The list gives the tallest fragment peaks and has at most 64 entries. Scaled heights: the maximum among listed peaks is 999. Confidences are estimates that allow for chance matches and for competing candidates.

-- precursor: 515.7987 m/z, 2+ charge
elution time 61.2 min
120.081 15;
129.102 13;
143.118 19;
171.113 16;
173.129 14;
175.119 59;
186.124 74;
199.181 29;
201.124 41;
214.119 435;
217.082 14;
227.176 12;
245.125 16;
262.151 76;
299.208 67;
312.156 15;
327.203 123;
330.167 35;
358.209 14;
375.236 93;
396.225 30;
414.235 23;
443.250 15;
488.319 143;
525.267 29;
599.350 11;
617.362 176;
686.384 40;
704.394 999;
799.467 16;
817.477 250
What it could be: {"[Carbamyl]-GLISEIISR": "90%"}
PTMs: carbamylation on the N-terminus
Calculated monoisotopic mass: 1029.5819 Da
Precursor error: +1.0 ppm
Cleavages seen: 7 of 8
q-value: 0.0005
Measured neutral mass: 1029.583 Da
Assignments:
704.394: y6
214.119: b2
817.477: y7
617.362: y5
488.319: y4
327.203: b3
375.236: y3
262.151: y2
186.124: a2
299.208: a3
175.119: y1
201.124: int IS
686.384: y6-H2O
330.167: int ISE
396.225: b4-H2O
525.267: b5-H2O
199.181: int LI-CO
414.235: b4
245.125: y2-NH3
799.467: y7-H2O
443.250: int LISE
312.156: int ISE-H2O
217.082: int SE
173.129: int IS-CO
358.209: y3-NH3
227.176: int LI
599.350: y5-H2O

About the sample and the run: Organism of origin: Arabidopsis thaliana. Conditions of this sample: material: whole seedlings; time: 11 days old. Enzymatic digestion was performed using trypsin. Instrument and fragmentation method: Orbitrap Fusion Lumos, HCD.